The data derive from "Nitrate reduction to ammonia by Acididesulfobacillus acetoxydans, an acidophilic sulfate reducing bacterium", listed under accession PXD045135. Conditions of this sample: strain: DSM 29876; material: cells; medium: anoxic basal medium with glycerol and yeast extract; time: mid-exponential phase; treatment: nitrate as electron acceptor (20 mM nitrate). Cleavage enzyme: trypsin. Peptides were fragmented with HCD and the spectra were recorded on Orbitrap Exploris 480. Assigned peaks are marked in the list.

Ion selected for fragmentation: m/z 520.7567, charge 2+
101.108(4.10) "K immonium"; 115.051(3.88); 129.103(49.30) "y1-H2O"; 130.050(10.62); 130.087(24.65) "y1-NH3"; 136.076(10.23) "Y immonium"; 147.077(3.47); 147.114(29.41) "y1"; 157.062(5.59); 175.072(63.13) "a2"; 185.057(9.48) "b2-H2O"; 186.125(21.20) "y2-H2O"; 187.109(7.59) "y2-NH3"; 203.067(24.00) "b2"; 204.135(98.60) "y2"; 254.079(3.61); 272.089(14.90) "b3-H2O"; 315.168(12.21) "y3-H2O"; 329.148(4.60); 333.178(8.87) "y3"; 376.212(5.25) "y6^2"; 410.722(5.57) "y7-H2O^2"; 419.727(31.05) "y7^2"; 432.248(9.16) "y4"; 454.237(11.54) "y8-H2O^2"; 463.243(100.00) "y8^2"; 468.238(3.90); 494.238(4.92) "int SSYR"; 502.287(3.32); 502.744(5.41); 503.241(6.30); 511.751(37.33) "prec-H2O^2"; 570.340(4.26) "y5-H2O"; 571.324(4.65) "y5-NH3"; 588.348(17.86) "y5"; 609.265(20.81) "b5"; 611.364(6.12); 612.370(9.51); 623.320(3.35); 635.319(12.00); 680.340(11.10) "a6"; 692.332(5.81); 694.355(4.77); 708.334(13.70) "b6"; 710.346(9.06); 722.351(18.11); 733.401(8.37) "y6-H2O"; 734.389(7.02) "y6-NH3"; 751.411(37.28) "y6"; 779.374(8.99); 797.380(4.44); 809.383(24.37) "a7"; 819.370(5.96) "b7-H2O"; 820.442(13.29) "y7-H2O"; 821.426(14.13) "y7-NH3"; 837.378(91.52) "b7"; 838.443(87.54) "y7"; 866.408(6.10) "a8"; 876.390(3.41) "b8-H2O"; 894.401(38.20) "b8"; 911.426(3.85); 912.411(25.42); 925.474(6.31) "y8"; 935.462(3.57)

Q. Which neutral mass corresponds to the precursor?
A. It comes to 1039.499 Da, via (m/z − 1.00728) × 2.

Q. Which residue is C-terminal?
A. K, lysine.

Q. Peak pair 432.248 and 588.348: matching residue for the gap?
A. The residue mass of arginine (R) is 156.101, which matches the gap of 156.100.

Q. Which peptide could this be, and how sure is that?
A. DSSYRVEGK
Chance of being right: 0.99

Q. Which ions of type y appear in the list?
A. y1, y2, y3, y4, y5, y6, y7 and y8.

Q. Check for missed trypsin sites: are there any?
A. Missed cleavages: 1; C-terminal to R5.

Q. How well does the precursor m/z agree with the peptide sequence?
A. Theoretical m/z 520.7540; mass error +5.2 ppm.